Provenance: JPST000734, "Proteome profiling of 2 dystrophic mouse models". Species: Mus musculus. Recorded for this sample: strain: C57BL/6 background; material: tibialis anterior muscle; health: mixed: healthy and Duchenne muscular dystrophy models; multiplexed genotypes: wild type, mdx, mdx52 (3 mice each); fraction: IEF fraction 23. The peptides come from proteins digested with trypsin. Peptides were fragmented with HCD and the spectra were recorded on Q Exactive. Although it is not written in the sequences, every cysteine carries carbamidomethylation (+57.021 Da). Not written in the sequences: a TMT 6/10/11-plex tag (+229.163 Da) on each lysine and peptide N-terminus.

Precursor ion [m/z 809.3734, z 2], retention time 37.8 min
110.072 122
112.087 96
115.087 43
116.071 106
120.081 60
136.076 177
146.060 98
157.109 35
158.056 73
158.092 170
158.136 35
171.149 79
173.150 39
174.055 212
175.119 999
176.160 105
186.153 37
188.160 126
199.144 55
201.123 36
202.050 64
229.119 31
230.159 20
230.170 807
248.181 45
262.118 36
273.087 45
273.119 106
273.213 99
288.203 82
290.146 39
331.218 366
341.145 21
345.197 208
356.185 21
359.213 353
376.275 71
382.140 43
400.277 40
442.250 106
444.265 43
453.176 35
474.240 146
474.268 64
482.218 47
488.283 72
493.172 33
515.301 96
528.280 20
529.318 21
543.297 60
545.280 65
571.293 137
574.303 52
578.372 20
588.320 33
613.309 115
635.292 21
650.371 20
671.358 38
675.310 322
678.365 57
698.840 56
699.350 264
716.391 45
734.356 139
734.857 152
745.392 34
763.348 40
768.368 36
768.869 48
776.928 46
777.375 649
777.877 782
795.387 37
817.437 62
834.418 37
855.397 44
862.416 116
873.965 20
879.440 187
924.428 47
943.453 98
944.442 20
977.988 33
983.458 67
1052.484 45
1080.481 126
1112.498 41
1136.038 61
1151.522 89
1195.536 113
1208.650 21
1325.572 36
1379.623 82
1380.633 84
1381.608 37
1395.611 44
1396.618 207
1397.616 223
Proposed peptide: EM(+15.99)EQYW(+31.99)AIDR
Conf.: very likely, 90%
Alternative assignments: none found
Mass error: -1.3 ppm | Explained intensity: 56% | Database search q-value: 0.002 | Species: Mus musculus
Peak annotations: imm(R-NH3) 112.087, imm(Y) 136.076, y1-H2O 157.109, y1-NH3 158.092, y1 175.119, intact tag 230.170, y2-NH3 273.119, y2 290.146, a1 331.218, b1 359.213, b2-CH4SO 442.250, internal YW(+31.99)A 453.176, y4 474.268, b3-CH4SO 571.293, b3 635.292, y5-NH3 675.310, b4-CH4SO 699.350, b4 763.348, parent-CH4SO++ 777.375, parent-CH4SO++ isotope 777.877, y6 855.397, b5-CH4SO 862.416, y7 983.458, b6-CH4SO 1080.481, y8 1112.498, b7-CH4SO 1151.522, y9-CH4SO 1195.536